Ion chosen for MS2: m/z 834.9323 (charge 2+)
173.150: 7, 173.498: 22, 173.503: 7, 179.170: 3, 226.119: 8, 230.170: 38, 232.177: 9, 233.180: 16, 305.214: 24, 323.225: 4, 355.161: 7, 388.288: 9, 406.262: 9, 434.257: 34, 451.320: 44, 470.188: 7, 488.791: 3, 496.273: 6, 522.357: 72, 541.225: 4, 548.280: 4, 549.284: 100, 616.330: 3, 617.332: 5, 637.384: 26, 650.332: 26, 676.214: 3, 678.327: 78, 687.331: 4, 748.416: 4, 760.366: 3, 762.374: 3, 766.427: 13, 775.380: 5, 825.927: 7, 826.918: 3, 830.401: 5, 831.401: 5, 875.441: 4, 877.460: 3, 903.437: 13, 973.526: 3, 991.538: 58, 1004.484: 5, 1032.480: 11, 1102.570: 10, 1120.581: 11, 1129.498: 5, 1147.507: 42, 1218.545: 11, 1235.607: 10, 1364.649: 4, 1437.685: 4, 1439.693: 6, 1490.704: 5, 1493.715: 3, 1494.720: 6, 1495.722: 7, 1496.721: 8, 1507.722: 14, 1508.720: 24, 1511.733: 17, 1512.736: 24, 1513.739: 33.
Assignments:
451.320,y1 +K[+304.2071]
522.357,y2 +A
637.384,y3 +D
766.427,y4 +E
991.538,y6 +PQ
496.273,y6 2+
1120.581,y7 +E
1235.607,y8 +D
434.257,b1 +[+304.2071]-E
549.284,b2 +D
678.327,b3 +E
775.380,b4 +P
903.437,b5 +Q
1032.480,b6 +E
1147.507,b7 +D
1218.545,b8 +A
748.416,y4-H2O
877.460,y5-NH3
973.526,y6-H2O
1102.570,y7-H2O
1129.498,b7-H2O
406.262,a1
650.332,a3
875.441,a5
1004.484,a6
825.927,precursor-H2O 2+
226.119,internal PQ
355.161,internal EPQ
470.188,internal DEPQ
541.225,internal PQEDA
305.214,whole tag
Call: [+304.2071]-EDEPQEDAK[+304.2071]
ID confidence: 0.99
Modifications: a TMTpro tag on the N-terminus and a TMTpro tag on K9
Molecular formula: C58[13C]14H115N13[15N]4O27
Calculated monoisotopic mass: 1667.8499 Da
Intensity explained: 68%
Bonds covered: 8 of 8
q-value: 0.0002
Species: Rattus norvegicus
Observed mass: 1667.850 Da
Residues the ladder does not order: none

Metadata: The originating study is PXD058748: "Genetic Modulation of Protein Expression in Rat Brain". The material is from Rattus norvegicus. The peptides result from digestion with trypsin. Instrument = Orbitrap Fusion; fragmentation = HCD.